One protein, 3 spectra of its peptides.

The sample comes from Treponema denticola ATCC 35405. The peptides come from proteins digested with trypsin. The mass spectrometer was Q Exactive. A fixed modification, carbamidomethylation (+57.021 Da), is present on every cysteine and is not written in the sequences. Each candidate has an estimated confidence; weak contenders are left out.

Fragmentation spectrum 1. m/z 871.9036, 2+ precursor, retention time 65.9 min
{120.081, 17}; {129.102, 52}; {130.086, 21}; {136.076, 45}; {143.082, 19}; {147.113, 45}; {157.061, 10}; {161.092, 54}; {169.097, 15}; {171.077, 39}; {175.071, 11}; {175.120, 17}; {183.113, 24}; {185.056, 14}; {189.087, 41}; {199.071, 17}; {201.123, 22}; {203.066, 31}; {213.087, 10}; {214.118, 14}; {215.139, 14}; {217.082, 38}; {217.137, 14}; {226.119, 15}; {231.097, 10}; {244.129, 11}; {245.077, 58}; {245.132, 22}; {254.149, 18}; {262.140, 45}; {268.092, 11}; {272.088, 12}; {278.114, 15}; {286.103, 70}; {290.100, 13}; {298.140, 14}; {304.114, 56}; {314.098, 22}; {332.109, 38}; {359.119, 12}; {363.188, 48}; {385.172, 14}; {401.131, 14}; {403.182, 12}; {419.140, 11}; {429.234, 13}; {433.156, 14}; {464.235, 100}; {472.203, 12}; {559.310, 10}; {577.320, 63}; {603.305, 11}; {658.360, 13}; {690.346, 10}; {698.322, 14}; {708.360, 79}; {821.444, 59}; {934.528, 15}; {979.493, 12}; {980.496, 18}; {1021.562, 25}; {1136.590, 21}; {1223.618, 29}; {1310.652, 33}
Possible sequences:
1) TSDESSDSIIMLTTDK [0.99]
Explained peaks:
y1 147.113
y2 262.140
y3 363.188
y4 464.235
y5 577.320
y6 708.360
y7 821.444
y8 934.528
y9 1021.562
y10 1136.590
y11 1223.618
y12 1310.652
b2 189.087
b3 304.114
b4 433.156
y1-18 129.102
y1-17 130.086
y2-18 244.129
y5-18 559.310
y6-18 690.346
y11-18(2+) 603.305
b2-18 171.077
b3-18 286.103
a2 161.092
int(SS-18) 157.061
int(SS) 175.071
int(SI-18) 183.113
int(SD-18) 185.056
int(ES-18) 199.071
int(SI) 201.123
int(SD) 203.066
int(LT) 215.139
int(ES) 217.082
int(IM-28) 217.137
int(DE) 245.077
int(IM) 245.132
int(SSD-18) 272.088
int(SSD) 290.100
int(SDE-18) 314.098
int(SDE) 332.109
int(SDSI) 403.182
int(SDES) 419.140
int(DSII) 429.234

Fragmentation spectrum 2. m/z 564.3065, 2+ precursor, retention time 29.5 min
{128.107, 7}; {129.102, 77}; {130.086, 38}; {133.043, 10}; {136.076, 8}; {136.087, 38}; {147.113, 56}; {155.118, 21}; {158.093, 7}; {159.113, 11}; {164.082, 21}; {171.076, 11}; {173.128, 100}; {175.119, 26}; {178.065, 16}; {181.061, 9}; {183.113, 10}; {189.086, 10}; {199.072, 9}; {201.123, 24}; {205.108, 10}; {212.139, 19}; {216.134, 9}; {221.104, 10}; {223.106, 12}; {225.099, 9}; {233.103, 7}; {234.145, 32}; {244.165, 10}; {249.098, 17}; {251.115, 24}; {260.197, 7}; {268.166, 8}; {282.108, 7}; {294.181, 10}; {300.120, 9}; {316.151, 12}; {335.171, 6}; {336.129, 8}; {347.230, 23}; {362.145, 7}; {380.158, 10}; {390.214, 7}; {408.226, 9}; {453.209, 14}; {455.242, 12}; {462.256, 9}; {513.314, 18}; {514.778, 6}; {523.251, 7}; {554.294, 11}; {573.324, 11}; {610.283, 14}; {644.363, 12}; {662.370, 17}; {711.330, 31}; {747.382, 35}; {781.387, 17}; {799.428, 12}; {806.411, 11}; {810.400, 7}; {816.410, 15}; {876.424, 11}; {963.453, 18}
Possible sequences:
1) TVQHSLDISK [0.99]
Explained peaks:
y1 147.113
y2 234.145
y3 347.230
y4 462.256
y6 662.370
y7 799.428
b2 201.123
b7 781.387
y1-18 129.102
y1-17 130.086
y2-18 216.134
y6-18 644.363
y8-18(2+) 455.242
b2-18 183.113
a2 173.128
int(SLD) 316.151
int(HSLD) 453.209
Looks chimeric with: ESTVTSDNFK (2+, m/z 564.26): y2 294.181, y3 408.226, y4 523.251, y5 610.283, y6 711.330, y7 810.400

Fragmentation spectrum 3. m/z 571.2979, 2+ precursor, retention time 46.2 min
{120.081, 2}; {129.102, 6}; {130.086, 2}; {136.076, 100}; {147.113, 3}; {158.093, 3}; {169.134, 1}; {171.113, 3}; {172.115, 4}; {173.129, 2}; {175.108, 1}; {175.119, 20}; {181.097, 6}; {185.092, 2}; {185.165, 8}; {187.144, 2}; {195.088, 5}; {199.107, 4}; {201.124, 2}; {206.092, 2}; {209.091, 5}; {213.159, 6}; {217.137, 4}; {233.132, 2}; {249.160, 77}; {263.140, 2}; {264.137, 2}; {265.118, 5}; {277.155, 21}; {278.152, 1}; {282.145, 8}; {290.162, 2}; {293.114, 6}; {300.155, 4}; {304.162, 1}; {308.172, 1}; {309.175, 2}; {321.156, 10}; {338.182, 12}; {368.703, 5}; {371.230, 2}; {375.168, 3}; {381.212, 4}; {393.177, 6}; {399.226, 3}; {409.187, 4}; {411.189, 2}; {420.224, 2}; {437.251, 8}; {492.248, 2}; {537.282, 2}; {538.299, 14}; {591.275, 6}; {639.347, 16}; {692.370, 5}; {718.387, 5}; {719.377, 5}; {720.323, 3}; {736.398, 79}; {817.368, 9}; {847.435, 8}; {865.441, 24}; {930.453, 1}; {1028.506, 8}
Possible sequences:
1) LYEPTTVYR [0.99]
Explained peaks:
y1 175.119
y2 338.182
y3 437.251
y4 538.299
y5 639.347
y6 736.398
y6(2+) 368.703
y7 865.441
y8 1028.506
b2 277.155
y1-17 158.093
y2-17 321.156
y3-17 420.224
y6-18 718.387
y6-17 719.377
y7-18 847.435
a2 249.160
int(PT-28) 171.113
int(TV-28) 173.129
int(PT-18) 181.097
int(PT) 199.107
int(TV) 201.124
int(VY) 263.140
int(YE-28) 265.118
int(PTT-18) 282.145
int(YE) 293.114
int(PTT) 300.155
int(PTTV) 399.226
immonium Y 136.076

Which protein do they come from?
Alpha-2-macroglobulin family protein (TDE_2137, Q73KT0).